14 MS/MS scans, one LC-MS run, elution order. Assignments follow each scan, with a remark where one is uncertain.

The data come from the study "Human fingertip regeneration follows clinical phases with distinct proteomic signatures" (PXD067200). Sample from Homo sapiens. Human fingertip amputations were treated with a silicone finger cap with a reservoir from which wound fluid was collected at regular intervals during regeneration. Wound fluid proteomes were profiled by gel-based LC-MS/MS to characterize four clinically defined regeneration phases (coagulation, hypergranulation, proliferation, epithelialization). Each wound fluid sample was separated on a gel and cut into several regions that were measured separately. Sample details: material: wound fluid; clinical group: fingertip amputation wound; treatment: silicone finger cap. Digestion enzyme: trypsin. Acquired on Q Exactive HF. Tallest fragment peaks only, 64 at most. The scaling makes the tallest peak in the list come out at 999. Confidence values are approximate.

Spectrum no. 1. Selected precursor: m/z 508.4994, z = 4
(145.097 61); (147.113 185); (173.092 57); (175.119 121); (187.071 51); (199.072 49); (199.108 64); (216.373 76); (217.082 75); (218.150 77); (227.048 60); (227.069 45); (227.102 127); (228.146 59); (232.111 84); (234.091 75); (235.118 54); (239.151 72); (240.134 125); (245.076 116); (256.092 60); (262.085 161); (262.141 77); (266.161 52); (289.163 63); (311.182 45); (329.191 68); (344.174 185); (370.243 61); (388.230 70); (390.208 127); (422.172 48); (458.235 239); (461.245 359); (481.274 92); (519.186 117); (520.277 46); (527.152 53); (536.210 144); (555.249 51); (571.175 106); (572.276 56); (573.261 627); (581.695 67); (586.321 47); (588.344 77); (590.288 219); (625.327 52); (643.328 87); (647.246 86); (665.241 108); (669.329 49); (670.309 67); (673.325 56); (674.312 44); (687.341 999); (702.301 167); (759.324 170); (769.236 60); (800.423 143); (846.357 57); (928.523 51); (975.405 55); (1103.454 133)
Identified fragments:
m/z 175.119: y1
m/z 289.163: y2
m/z 390.208: y3
m/z 461.245: y4
m/z 590.288: y5
m/z 687.341: y6
m/z 344.174: y6^2
m/z 800.423: y7
m/z 928.523: y8
m/z 573.261: b5
m/z 702.301: b6
m/z 759.324: b7
m/z 846.357: b8
m/z 975.405: b9
m/z 1103.454: b10
m/z 572.276: y5-H2O
m/z 669.329: y6-H2O
m/z 670.309: y6-NH3
m/z 520.277: y9-NH3^2
m/z 555.249: b5-H2O
m/z 145.097: AT-CO internal
m/z 173.092: AT internal
m/z 187.071: EG internal
m/z 199.072: SE-H2O internal
m/z 199.108: PE-CO internal
m/z 217.082: SE internal
m/z 227.069: ED-H2O internal
m/z 227.102: PE internal
m/z 245.076: ED internal
m/z 370.243: QKI internal
Possible identities: {"(fo)-KATEDEGSEQKIPEATNR": "65%", "KAT(fo)EDEGSEQKIPEATNR": "20%", "something else": "15%"}
The doubt is over which residue is modified.

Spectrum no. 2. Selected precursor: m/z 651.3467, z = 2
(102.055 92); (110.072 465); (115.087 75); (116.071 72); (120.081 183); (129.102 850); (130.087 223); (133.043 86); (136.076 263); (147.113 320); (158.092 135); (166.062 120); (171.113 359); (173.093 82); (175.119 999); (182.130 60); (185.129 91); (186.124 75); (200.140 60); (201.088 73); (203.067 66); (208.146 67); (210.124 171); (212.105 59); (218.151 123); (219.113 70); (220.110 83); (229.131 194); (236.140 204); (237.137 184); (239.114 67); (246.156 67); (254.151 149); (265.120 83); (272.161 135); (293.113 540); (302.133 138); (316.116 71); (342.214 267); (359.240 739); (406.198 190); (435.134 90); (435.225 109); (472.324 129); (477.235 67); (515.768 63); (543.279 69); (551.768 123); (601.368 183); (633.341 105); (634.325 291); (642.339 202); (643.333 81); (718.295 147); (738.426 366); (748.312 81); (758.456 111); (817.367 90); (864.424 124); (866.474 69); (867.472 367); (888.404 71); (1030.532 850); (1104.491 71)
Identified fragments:
m/z 175.119: y1
m/z 359.240: y3
m/z 472.324: y4
m/z 601.368: y5
m/z 738.426: y6
m/z 867.472: y7
m/z 1030.532: y8
m/z 515.768: y8^2
m/z 272.161: b2
m/z 435.225: b3
m/z 158.092: y1-NH3
m/z 342.214: y3-NH3
m/z 254.151: b2-H2O
m/z 642.339: precursor-H2O^2
m/z 185.129: LA internal
m/z 265.120: YE-CO internal
m/z 293.113: YE internal
m/z 102.055: imm. E
m/z 110.072: imm. H
m/z 136.076: imm. Y
Possible identities: {"TK(ac)YEHELALR": "50%", "(ac)-TKYEHELALR": "40%"}
The doubt is over which residue is modified.

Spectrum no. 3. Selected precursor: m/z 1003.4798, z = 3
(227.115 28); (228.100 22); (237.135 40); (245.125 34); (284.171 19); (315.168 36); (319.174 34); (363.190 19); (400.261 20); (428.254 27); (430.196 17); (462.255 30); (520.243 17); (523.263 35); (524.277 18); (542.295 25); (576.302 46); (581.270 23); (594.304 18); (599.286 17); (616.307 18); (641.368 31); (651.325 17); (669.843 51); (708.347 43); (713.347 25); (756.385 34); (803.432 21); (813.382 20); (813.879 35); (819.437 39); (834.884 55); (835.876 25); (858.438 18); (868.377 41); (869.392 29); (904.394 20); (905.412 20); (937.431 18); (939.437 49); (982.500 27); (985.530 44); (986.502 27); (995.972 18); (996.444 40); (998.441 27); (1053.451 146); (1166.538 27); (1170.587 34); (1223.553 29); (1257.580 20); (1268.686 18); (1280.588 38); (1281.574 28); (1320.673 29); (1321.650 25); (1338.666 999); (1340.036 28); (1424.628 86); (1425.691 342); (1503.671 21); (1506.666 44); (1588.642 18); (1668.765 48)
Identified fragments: -
Possible identities: no peptide assigned

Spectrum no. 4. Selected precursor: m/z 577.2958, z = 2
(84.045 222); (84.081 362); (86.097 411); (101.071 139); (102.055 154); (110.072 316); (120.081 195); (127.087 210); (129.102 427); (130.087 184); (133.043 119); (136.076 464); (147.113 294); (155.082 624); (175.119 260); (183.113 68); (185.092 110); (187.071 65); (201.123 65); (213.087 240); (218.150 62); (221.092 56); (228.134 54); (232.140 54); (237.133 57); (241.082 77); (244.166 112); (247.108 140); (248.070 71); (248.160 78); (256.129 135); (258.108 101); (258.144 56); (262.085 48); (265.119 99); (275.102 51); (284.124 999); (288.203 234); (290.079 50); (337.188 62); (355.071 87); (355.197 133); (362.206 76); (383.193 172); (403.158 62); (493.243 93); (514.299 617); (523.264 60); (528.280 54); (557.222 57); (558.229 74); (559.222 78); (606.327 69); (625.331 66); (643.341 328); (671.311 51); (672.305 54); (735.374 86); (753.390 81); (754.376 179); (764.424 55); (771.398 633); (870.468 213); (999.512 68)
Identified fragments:
m/z 175.119: y1
m/z 288.203: y2
m/z 514.299: y4
m/z 643.341: y5
m/z 771.398: y6
m/z 870.468: y7
m/z 999.512: y8
m/z 155.082: b2
m/z 284.124: b3
m/z 383.193: b4
m/z 625.331: y5-H2O
m/z 753.390: y6-H2O
m/z 754.376: y6-NH3
m/z 493.243: b5-H2O
m/z 127.087: a2
m/z 256.129: a3
m/z 355.197: a4
m/z 187.071: GE internal
m/z 228.134: VQ internal
m/z 258.108: QE internal
m/z 84.045: imm. E-H2O
m/z 86.097: imm. L/I
m/z 101.071: imm. Q
m/z 102.055: imm. E
Possible identities: {"(+26)-AGEVQEPELR": "85%", "something else": "15%"}
Modified residues: an acetaldehyde adduct on the N-terminus
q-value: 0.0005

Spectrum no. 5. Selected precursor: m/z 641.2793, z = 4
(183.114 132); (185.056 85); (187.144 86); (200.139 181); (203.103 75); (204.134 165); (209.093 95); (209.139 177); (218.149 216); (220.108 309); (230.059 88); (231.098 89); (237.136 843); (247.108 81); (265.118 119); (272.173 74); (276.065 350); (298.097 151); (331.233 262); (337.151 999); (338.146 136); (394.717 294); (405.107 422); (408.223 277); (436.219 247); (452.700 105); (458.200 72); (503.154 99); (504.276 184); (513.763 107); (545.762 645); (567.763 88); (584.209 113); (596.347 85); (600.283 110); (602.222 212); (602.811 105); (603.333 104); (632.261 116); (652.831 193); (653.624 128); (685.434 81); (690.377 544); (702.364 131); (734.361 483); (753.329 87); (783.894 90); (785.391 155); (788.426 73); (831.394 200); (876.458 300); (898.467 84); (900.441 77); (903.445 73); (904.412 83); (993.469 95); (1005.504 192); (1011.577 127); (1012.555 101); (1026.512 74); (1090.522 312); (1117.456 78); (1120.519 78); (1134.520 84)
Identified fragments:
m/z 408.223: y7^2
m/z 993.469: y18^2
m/z 230.059: b2-H2O
Possible identities: {"C(cam)SAEESGC(cam)ALGARTC(cam)HGLGRPC(cam)R": "25%", "something else": "75%"}

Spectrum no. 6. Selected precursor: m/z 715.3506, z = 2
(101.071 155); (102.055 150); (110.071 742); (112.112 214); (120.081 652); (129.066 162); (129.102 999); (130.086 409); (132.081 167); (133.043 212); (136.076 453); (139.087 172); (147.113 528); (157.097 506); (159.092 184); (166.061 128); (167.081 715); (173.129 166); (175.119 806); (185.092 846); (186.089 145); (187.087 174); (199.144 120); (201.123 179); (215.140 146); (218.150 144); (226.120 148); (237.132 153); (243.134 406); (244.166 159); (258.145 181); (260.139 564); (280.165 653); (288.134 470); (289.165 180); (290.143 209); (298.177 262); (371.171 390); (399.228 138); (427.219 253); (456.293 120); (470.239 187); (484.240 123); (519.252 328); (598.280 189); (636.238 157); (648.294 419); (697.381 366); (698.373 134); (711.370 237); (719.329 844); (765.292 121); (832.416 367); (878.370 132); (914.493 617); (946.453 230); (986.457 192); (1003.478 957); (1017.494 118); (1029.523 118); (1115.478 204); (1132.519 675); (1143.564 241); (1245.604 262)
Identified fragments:
m/z 175.119: y1
m/z 289.165: y2
m/z 519.252: y4
m/z 648.294: y5
m/z 719.329: y6
m/z 832.416: y7
m/z 946.453: y8
m/z 1003.478: y9
m/z 1132.519: y10
m/z 1245.604: y11
m/z 185.092: b2
m/z 298.177: b3
m/z 427.219: b4
m/z 484.240: b5
m/z 598.280: b6
m/z 711.370: b7
m/z 986.457: y9-NH3
m/z 167.081: b2-H2O
m/z 280.165: b3-H2O
m/z 157.097: a2
m/z 173.129: SL-CO internal
m/z 201.123: SL internal
m/z 215.140: LE-CO internal
m/z 243.134: LE internal
m/z 102.055: imm. E
Possible identities: {"(+26)-ASLEGNLAETENR": "90%"}
Modified residues: an acetaldehyde adduct on the N-terminus
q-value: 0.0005

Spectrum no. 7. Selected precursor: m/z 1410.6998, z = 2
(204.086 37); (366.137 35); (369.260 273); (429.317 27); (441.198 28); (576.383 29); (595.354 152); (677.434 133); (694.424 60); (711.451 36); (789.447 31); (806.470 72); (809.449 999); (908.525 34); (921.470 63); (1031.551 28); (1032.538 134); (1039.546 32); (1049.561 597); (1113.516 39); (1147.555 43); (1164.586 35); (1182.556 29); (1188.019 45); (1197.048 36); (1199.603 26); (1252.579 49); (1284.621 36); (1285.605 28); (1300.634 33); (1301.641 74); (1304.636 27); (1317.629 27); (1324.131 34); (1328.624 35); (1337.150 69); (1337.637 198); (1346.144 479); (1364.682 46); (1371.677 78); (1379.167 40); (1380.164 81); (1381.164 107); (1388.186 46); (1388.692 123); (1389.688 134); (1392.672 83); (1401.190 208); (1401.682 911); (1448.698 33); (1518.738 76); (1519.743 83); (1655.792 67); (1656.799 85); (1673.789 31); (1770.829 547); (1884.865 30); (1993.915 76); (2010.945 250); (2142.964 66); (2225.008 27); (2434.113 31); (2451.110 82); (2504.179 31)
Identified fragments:
m/z 1113.516: y18^2
m/z 1304.636: y21^2
m/z 369.260: b3
m/z 595.354: b5
m/z 694.424: b6
m/z 809.449: b7
m/z 908.525: b8
m/z 1039.546: b9
m/z 1199.603: b10
m/z 1300.634: b11
m/z 1371.677: b12
m/z 1518.738: b13
m/z 1655.792: b14
m/z 1770.829: b15
m/z 1884.865: b16
m/z 2142.964: b18
m/z 2504.179: b21
m/z 1252.579: b21^2
m/z 1337.637: b22^2
m/z 1993.915: y16-H2O
m/z 2434.113: y20-H2O
m/z 1182.556: b10-NH3
m/z 1328.624: b22-H2O^2
m/z 1401.682: precursor-H2O^2
m/z 441.198: PEVD internal
m/z 1519.743: b13+i
m/z 1656.799: b14+i
Possible identities: {"LVRPEVDVMC(cam)TAFHDNEETFLK(me3)K": "90%"}
Modified residues: carbamidomethylation on C10 and trimethylation on K22
Elemental formula: C125H198N32O38S2
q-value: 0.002

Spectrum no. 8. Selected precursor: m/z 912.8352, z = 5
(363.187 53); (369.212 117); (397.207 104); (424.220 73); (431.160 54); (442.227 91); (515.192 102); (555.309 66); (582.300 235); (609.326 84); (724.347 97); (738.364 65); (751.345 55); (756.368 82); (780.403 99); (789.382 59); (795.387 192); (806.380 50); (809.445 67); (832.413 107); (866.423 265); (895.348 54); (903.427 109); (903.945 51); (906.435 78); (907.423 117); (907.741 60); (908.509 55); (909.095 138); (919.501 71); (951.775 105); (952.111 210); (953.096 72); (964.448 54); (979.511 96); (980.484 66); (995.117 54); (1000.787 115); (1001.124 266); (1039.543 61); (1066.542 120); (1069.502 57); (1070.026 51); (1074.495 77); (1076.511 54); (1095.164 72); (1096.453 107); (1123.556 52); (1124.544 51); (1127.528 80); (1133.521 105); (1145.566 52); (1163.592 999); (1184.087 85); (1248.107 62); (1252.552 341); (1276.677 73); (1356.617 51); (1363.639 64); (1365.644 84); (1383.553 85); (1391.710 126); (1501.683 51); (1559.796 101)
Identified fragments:
m/z 363.187: y3
m/z 609.326: y5
m/z 724.347: y6
m/z 795.387: y7
m/z 866.423: y8
m/z 979.511: y9
m/z 1066.542: y10
m/z 1163.592: y11
m/z 582.300: y11^2
m/z 1276.677: y12
m/z 1391.710: y13
m/z 1559.796: y15
m/z 780.403: y15^2
m/z 1070.026: b17^2
m/z 1184.087: b19^2
m/z 909.095: b22^3
m/z 952.111: b23^3
m/z 1001.124: b24^3
m/z 369.212: PSLA internal
m/z 397.207: PADL internal
m/z 431.160: M(ox)PAD internal
Possible identities: {"(ac)-LKEC(cam)C(cam)EKPLLEKSHC(cam)IAEVENDEM(ox)PADLPSLAADFVESK": "25%", "LK(ac)EC(cam)C(cam)EKPLLEKSHC(cam)IAEVENDEM(ox)PADLPSLAADFVESK": "10%", "something else": "65%"}
The doubt is over which residue is modified.

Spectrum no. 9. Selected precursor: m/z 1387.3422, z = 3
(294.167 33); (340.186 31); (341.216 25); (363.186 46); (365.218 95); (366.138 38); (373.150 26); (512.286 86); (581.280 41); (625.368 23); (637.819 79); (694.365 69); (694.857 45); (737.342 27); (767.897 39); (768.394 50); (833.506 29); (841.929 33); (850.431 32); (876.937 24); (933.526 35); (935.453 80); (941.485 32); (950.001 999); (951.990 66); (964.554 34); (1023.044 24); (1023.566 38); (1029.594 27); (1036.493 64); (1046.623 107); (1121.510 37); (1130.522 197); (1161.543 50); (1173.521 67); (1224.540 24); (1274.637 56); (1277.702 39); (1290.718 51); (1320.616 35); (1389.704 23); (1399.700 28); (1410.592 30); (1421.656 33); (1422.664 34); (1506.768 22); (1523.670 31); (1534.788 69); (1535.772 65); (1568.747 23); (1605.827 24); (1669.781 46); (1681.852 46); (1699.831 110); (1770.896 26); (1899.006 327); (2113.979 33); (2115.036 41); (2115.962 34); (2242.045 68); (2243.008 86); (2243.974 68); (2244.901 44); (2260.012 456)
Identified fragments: -
Possible identities: no confident match

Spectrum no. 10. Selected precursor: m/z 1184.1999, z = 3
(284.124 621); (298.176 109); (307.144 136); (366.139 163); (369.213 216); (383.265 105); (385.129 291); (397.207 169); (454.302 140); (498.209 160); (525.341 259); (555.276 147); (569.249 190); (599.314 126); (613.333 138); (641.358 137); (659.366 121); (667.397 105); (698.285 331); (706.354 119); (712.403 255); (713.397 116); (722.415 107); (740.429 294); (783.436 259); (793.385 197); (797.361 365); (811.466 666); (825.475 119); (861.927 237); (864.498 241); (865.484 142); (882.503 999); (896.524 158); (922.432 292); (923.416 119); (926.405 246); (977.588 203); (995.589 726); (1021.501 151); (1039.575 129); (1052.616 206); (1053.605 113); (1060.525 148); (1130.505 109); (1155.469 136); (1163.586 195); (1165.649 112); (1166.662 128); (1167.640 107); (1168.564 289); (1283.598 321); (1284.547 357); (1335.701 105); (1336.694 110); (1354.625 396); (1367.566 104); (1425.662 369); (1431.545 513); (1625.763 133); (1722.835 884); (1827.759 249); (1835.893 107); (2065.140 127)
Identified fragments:
m/z 307.144: y2
m/z 923.416: y7
m/z 1060.525: y19^2
m/z 385.129: b3
m/z 498.209: b4
m/z 569.249: b5
m/z 698.285: b6
m/z 797.361: b7
m/z 926.405: b8
m/z 1155.469: b10
m/z 1431.545: b12
m/z 1827.759: b16
Possible identities: {"SHC(cam)IAEVENDEM(ox)PADLPSLAADFVESK(cm)DVC(cam)K": "35%", "something else": "65%"}

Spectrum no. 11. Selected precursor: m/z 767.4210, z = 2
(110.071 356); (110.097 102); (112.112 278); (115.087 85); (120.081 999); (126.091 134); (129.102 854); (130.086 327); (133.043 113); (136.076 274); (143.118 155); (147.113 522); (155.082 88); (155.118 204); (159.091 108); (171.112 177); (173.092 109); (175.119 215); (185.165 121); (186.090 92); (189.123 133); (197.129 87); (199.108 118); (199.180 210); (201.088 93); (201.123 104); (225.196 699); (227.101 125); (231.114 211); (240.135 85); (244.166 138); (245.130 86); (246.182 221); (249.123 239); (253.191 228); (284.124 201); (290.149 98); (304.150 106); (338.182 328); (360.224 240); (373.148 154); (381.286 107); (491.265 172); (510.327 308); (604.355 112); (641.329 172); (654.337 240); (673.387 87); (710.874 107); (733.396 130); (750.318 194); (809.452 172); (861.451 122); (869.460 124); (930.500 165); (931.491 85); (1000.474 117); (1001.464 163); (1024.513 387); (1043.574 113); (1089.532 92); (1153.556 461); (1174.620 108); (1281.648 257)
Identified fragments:
m/z 147.113: y1
m/z 246.182: y2
m/z 360.224: y3
m/z 491.265: y4
m/z 604.355: y5
m/z 733.396: y6
m/z 861.451: y7
m/z 1024.513: y8
m/z 1153.556: y9
m/z 1281.648: y10
m/z 641.329: y10^2
m/z 253.191: b2
m/z 381.286: b3
m/z 510.327: b4
m/z 673.387: b5
m/z 930.500: b7
m/z 1043.574: b8
m/z 1174.620: b9
m/z 129.102: y1-H2O
m/z 130.086: y1-NH3
m/z 112.112: a1
m/z 225.196: a2
m/z 245.130: LM internal
m/z 136.076: imm. Y
Possible identities: {"(+26)-LLKEYQELMNVK": "75%", "something else": "25%"}

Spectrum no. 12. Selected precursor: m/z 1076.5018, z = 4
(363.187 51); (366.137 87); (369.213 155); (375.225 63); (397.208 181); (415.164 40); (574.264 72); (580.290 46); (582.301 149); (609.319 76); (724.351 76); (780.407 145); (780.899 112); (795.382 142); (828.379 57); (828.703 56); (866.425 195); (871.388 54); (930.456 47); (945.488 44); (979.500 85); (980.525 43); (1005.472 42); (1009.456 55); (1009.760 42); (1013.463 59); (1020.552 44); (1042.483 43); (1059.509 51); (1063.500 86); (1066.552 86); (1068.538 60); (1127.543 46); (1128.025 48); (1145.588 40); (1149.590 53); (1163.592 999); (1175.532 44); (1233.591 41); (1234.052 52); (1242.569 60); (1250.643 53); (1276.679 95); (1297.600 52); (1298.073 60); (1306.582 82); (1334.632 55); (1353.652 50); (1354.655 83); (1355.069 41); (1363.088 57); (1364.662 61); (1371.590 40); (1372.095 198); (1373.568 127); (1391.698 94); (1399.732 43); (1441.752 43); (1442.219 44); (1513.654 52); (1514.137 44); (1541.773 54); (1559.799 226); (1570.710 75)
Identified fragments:
m/z 363.187: y3
m/z 609.319: y5
m/z 724.351: y6
m/z 795.382: y7
m/z 866.425: y8
m/z 979.500: y9
m/z 1066.552: y10
m/z 1163.592: y11
m/z 582.301: y11^2
m/z 1276.679: y12
m/z 1391.698: y13
m/z 1559.799: y15
m/z 780.407: y15^2
m/z 1063.500: b17^2
m/z 1128.025: b18^2
m/z 1242.569: b20^2
m/z 828.703: b20^3
m/z 1514.137: b25^2
m/z 1009.760: b25^3
m/z 1570.710: b26^2
m/z 1145.588: y11-H2O
m/z 1541.773: y15-H2O
m/z 415.164: b6-NH3^2
m/z 1005.472: b16-NH3^2
m/z 1234.052: b20-NH3^2
m/z 1298.073: b21-H2O^2
m/z 369.213: PSLA internal
m/z 397.208: PADL internal
Possible identities: {"EC(cam)C(cam)EK(me3)PLLEKSHC(cam)IAEVENDEMPADLPSLAADFVESK": "20%", "EC(cam)C(cam)EKPLLEK(me3)SHC(cam)IAEVENDEMPADLPSLAADFVESK": "15%", "something else": "65%"}
The doubt is over which residue is modified.

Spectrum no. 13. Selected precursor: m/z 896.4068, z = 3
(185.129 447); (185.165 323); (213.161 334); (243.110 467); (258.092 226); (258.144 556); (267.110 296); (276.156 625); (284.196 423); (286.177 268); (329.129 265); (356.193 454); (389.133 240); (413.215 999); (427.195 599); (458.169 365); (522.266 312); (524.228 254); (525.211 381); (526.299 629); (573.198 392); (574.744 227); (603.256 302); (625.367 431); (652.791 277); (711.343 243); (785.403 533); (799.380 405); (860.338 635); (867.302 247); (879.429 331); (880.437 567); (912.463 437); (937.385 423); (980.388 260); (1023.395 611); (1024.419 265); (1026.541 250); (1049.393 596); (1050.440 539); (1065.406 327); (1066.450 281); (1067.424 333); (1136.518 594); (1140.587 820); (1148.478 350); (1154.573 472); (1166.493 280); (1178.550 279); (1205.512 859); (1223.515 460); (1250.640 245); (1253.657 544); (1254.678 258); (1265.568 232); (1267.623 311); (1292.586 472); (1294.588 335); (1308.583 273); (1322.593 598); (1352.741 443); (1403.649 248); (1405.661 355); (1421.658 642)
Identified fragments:
m/z 276.156: y2
m/z 1205.512: b22^2
m/z 258.144: y2-H2O
m/z 1148.478: b21-NH3^2
Possible identities: {"DISIGGQC(cam)VC(cam)NGHAEVC(cam)NINNPEK isolated at M+2": "30%", "something else": "70%"}

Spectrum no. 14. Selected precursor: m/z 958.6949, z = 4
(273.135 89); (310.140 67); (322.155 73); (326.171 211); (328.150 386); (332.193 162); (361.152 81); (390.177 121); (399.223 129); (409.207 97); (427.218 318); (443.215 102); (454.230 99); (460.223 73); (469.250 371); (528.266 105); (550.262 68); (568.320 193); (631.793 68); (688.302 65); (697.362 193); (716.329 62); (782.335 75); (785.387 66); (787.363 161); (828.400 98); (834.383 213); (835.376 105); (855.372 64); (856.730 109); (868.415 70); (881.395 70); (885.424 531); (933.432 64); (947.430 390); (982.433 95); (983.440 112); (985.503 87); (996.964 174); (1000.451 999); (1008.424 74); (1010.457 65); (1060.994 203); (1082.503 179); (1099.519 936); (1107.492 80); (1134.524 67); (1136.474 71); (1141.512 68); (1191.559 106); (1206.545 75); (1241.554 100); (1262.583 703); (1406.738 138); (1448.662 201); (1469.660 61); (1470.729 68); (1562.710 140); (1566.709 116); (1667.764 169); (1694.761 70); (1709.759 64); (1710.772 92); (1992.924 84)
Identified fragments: -
Possible identities: unknown